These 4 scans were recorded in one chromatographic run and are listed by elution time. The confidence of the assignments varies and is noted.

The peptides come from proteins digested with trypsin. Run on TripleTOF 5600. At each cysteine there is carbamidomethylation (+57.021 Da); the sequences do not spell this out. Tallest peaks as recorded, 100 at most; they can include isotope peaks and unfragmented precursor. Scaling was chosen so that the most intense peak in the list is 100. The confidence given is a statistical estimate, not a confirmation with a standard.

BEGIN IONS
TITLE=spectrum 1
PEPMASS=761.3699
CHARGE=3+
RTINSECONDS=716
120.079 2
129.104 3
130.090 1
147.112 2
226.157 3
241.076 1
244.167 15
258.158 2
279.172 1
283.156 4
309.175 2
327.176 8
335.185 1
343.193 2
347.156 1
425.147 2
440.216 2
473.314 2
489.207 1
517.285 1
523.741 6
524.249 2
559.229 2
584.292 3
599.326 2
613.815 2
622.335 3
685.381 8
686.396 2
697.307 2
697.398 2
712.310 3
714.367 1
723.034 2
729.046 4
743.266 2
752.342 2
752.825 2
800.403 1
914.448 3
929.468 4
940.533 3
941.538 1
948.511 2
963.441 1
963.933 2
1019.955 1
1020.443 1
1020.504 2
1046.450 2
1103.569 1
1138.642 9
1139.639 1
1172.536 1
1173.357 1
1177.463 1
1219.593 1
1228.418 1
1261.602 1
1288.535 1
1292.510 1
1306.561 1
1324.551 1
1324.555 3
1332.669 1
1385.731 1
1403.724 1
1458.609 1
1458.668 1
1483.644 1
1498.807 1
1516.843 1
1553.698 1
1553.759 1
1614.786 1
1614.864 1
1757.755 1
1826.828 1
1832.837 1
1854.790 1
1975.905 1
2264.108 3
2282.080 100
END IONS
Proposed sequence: RTS[+79.9663]PPRSTT[+79.9663]PTPTGSGLAIPK
Match confidence: more likely than not
Other candidates: RTS[+79.9663]PPRS[+79.9663]TTPTPTGSGLAIPK - less likely; RTS[+79.9663]PPRST[+79.9663]TPTPTGSGLAIPK - less likely
The doubt is over which residue is modified.
Marked peaks (top candidate):
- 147.112: y1
- 244.167: y2
- 940.533: y10
- 1138.642: y12
- 929.468: y18^2
- 258.158: b2
- 425.147: b3
- 963.441: b8
- 1854.790: b17
- 1019.955: b19^2
- 327.176: b3-H3PO4
- 523.741: b9-H3PO4^2
- 1324.555: b11-H2O
- 914.448: b18-H3PO4^2
- 2282.080: prec
- 941.538: y10 M+1
- 1139.639: y12 M+1

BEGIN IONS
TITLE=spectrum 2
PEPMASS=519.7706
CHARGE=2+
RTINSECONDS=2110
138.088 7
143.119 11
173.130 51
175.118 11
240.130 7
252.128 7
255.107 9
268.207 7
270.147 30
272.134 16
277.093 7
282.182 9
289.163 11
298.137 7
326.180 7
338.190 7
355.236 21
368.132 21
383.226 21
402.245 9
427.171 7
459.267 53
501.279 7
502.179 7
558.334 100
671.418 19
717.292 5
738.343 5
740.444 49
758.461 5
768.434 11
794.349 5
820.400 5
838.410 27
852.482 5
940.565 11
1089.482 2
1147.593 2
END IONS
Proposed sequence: SIS[+79.9663]IVGINR
Match confidence: almost certain
Marked peaks:
- 175.118: y1
- 289.163: y2
- 402.245: y3
- 459.267: y4
- 558.334: y5
- 671.418: y6
- 838.410: y7
- 272.134: y2-NH3
- 740.444: y7-H3PO4
- 820.400: y7-H2O
- 270.147: b3-H3PO4
- 383.226: b4-H3PO4
- 173.130: a2

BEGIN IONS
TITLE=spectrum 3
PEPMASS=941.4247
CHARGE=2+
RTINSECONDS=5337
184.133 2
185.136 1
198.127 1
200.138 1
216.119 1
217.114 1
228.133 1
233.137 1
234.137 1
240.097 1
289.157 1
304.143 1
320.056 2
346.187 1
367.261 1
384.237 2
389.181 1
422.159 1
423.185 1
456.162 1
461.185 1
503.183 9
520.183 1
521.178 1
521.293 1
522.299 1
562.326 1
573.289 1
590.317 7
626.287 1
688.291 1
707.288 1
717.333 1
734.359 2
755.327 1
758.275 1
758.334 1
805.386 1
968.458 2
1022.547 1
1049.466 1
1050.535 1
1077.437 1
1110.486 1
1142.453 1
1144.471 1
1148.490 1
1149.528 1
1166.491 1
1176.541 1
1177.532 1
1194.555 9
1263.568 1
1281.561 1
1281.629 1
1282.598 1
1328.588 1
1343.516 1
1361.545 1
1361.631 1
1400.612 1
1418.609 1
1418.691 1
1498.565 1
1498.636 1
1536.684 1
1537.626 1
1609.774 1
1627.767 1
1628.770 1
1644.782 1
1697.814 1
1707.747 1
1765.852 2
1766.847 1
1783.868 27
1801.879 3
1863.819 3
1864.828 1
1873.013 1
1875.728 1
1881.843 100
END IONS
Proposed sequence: NIRHS[+79.9663]PEYAPYQGGGR
Match confidence: highly likely
Marked peaks:
- 289.157: y3
- 346.187: y4
- 734.359: y7
- 805.386: y8
- 968.458: y9
- 1194.555: y11
- 1361.545: y12
- 228.133: b2
- 384.237: b3
- 521.293: b4
- 688.291: b5
- 1077.437: b8
- 1148.490: b9
- 1536.684: b12
- 1707.747: b15
- 717.333: y7-NH3
- 1176.541: y11-H2O
- 1263.568: y12-H3PO4
- 590.317: b5-H3PO4
- 1609.774: b15-H3PO4
- 200.138: a2
- 1881.843: prec
- 522.299: b4 M+1

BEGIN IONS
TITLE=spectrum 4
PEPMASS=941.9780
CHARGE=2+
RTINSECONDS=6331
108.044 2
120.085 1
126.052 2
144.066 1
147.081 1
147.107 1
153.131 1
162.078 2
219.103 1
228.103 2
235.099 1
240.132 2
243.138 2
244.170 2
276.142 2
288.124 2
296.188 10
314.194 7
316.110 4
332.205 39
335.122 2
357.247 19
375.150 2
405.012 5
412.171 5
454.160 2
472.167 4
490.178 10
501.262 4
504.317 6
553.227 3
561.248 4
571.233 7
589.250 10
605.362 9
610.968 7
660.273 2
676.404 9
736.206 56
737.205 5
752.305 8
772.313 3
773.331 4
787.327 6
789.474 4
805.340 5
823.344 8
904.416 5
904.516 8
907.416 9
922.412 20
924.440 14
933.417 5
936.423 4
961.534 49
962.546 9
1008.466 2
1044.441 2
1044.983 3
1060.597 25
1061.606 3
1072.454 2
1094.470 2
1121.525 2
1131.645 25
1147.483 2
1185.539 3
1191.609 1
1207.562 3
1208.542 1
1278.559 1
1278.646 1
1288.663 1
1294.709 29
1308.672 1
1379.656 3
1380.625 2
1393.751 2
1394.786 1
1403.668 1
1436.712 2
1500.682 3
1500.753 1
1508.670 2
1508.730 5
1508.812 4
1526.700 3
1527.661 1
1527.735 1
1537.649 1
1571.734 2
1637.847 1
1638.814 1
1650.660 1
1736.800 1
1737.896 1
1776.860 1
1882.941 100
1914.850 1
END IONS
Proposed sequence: SSAEDVYAVGDIATFPLK
Match confidence: almost certain
Marked peaks:
- 357.247: y3
- 504.317: y4
- 605.362: y5
- 676.404: y6
- 789.474: y7
- 904.516: y8
- 961.534: y9
- 1060.597: y10
- 1131.645: y11
- 1294.709: y12
- 1393.751: y13
- 1508.812: y14
- 1637.847: y15
- 375.150: b4
- 490.178: b5
- 589.250: b6
- 752.305: b7
- 823.344: b8
- 922.412: b9
- 1094.470: b11
- 1207.562: b12
- 1278.559: b13
- 1379.656: b14
- 1526.700: b15
- 472.167: b5-H2O
- 571.233: b6-H2O
- 805.340: b8-H2O
- 904.416: b9-H2O
- 1508.670: b15-H2O
- 561.248: a6
- 1882.941: prec
- 1061.606: y10 M+1